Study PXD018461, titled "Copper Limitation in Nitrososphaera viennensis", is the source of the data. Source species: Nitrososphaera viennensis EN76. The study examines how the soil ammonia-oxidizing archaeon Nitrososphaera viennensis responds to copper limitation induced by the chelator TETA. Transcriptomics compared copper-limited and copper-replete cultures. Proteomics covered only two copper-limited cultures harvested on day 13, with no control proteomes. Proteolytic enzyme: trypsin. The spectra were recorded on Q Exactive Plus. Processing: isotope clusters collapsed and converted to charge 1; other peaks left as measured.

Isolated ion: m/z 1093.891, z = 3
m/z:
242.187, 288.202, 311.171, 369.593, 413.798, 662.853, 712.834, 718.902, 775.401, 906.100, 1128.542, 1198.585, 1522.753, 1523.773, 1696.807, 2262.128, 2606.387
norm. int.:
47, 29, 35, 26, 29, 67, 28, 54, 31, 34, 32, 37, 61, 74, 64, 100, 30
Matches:
#1 KIPVNYTAMPHAIFSSPQVASAGHTEQELR (0.90)
PTMs: none | Calculated mass: 3278.6506 Da | Explained intensity: 59% | Backbone bonds with an ion: 8 of 29 | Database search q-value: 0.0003 | Source protein: Putative dihydrolipoamide dehydrogenase (NVIE_008480, A0A060HPC7) | Order taken from the database: K1-I2, P3-M9, P10-I13, P17-V19, A20-H24, T25-E28, L29-R30
Fragment matches:
m/z 242.187: b2
m/z 288.202: y2
m/z 311.171: internal-PVN
m/z 718.902: b13++
m/z 775.401: y6
m/z 1198.585: y11
m/z 1522.753: y14
m/z 1696.807: y16
m/z 2262.128: y21